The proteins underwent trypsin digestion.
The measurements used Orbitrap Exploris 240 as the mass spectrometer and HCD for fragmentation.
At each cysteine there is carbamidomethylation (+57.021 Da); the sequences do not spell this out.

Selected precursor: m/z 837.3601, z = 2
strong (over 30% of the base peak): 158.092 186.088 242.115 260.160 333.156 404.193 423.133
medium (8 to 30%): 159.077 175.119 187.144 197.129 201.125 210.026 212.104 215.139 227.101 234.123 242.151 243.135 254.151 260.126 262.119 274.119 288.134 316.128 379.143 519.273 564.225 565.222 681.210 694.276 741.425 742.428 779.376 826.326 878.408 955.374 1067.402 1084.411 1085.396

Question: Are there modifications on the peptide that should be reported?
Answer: No, nothing to report.

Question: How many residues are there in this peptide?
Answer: Peptide length = 15 residues.

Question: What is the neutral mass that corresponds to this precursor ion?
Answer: With 1.00728 as the proton mass, (m/z − 1.00728) × 2 = 1672.706 Da.

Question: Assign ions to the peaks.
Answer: 158.092 a2, 159.077 internal TG, 186.088 b2, 187.144 internal TI-CO, 197.129 internal TI-H2O, 215.139 internal TI, 242.115 internal TGT-H2O, 242.151 y2-H2O, 243.135 y2-NH3, 260.126 internal TGT, 260.160 y2, 316.128 b3-NH3, 333.156 b3, 379.143 internal FAC, 404.193 b4, 423.133 internal CFD, 519.273 y5, 564.225 b5, 694.276 b6-NH3, 826.326 b7, 955.374 b8, 1084.411 b9

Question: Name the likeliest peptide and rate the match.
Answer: NAFACFDEEATGTIQ
Estimated confidence: 0.99
Could also be: n/a

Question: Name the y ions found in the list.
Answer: y2 and y5.

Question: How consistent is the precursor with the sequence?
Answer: theoretical_mz=837.3592; error=+1.0 ppm.

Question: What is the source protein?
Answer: Myosin regulatory light chain 12A (MYL12A, P19105), residues 104 to 118; the same sequence is also encoded elsewhere (other genes: 1).